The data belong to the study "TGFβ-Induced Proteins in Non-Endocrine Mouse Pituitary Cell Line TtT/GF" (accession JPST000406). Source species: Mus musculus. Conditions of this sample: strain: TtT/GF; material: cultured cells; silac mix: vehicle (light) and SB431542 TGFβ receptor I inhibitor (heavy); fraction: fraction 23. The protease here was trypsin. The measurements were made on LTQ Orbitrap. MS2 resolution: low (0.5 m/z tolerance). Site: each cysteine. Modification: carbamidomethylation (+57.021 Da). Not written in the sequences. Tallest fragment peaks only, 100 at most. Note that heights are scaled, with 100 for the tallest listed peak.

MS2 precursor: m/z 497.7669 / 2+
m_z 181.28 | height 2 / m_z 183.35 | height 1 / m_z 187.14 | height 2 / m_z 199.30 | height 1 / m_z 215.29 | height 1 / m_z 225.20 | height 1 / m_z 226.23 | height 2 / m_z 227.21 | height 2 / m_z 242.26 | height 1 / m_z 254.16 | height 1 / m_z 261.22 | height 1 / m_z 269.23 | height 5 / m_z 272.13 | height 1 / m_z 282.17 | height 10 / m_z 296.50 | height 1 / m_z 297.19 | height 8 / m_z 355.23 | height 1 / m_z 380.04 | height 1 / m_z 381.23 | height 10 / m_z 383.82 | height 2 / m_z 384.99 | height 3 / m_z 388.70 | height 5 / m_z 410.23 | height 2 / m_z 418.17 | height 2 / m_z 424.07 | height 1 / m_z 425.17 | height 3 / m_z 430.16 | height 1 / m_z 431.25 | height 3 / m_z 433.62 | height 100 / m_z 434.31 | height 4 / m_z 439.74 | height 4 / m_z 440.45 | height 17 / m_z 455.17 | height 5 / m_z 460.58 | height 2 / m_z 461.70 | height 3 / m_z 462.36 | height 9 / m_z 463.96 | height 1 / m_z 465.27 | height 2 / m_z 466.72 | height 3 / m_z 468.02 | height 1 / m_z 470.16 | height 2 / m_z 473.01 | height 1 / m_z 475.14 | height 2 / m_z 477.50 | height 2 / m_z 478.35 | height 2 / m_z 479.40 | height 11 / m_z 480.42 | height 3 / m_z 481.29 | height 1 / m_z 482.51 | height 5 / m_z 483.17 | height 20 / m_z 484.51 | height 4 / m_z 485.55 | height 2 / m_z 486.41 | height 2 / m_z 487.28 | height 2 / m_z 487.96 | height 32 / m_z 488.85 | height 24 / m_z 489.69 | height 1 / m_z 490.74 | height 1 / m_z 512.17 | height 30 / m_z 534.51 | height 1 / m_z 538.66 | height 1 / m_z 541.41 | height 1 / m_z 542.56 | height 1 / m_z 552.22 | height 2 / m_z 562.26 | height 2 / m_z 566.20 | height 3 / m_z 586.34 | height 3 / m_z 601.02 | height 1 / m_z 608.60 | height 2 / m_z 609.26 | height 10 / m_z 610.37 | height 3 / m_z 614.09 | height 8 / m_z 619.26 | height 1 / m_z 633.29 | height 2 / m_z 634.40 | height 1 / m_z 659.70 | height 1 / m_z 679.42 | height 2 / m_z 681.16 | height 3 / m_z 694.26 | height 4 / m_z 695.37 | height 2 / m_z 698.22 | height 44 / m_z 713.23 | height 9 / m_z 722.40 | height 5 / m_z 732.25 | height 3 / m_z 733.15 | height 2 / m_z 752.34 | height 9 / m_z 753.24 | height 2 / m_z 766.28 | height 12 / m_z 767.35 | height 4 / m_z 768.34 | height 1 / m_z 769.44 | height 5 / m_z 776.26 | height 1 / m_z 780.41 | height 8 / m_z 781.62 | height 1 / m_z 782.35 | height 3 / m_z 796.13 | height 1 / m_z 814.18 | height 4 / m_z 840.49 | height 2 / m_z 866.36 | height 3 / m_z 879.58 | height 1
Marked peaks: 181.28 y1 | 282.17 y2 | 381.23 y3 | 512.17 y4 | 698.22 y5 | 769.44 y6 | 866.36 y7 | 433.62 y7^2+ | 462.36 y8^2+ | 297.19 b4 | 483.17 b5 | 614.09 b6 | 713.23 b7 | 752.34 y6-NH3 | 465.27 b5-H2O | 753.24 y6-NH3 isotope
Peptide call: AGPAWMVTR[Label:13C(6)]
Match probability: 0.99
Molecular formula: C38[13C]6H69N13O11S | Monoisotopic mass: 993.5162 Da | Matched intensity: 49% | Backbone bonds with an ion: 8 of 8 | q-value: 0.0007 | Protein match: Microtubule-associated protein 6 (Map6, Q7TSJ2) | Protein's organism: Mus musculus | Observed mass: 993.519 Da | Order not shown by the fragments: none